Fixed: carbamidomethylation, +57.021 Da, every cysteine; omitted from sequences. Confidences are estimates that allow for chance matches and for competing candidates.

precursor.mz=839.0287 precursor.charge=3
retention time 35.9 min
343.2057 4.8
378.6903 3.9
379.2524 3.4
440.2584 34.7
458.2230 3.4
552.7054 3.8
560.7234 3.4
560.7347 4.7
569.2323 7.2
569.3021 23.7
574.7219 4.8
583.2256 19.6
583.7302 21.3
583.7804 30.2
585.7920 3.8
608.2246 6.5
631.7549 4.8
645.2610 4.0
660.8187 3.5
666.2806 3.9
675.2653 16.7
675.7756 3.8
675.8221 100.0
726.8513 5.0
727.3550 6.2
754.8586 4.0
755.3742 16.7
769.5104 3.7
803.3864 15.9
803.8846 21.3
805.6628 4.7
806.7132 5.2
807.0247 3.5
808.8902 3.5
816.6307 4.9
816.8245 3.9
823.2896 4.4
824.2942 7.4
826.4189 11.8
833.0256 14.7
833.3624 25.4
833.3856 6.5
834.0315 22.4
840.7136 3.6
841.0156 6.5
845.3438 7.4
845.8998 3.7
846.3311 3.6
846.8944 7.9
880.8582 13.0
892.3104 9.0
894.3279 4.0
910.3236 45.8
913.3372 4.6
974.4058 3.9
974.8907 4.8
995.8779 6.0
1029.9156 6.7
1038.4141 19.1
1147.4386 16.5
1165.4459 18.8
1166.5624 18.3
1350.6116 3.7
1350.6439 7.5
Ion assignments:
| m/z | ion |
|---|---|
| 343.2057 | y3 +PAR |
| 440.2584 | y4 +P |
| 569.3021 | y5 +E |
| 755.3742 | y6 +W |
| 826.4189 | y7 +A |
| 1166.5624 | y11 |
| 583.7804 | y11++ |
| 1350.6439 | y13 +PS |
| 675.8221 | y13++ |
| 754.8586 | y15++ +GT |
| 803.3864 | y16++ +P |
| 846.8944 | y17++ +S |
| 823.2896 | b7 |
| 910.3236 | b8 +S |
| 1165.4459 | b11 +PGT |
| 583.2256 | b11++ |
| 631.7549 | b12++ +P |
| 675.2653 | b13++ +S |
| 845.3438 | b17++ |
| 880.8582 | b18++ +A |
| 1038.4141 | b20++ +WE |
| 892.3104 | b8-H2O |
| 1147.4386 | b11-H2O |
| 574.7219 | b11-NH3++ |
| 1029.9156 | b20-NH3++ |
| 833.0256 | prec-H2O+++ |
| 833.3624 | prec-NH3+++ |
| 583.7302 | b11++ iso1 |
| 803.8846 | y16++ iso1 |
Proposed peptides:
- RPSADS(ph)ESPGTPSPDGAAWEPPAR, 0.45
- RPS(ph)ADSESPGTPSPDGAAWEPPAR, 0.45
These differ only in where the modification sits.

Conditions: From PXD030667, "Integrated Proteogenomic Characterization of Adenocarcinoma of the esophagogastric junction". Biological source: Homo sapiens. For digestion, trypsin was used. Instrument: autoflex.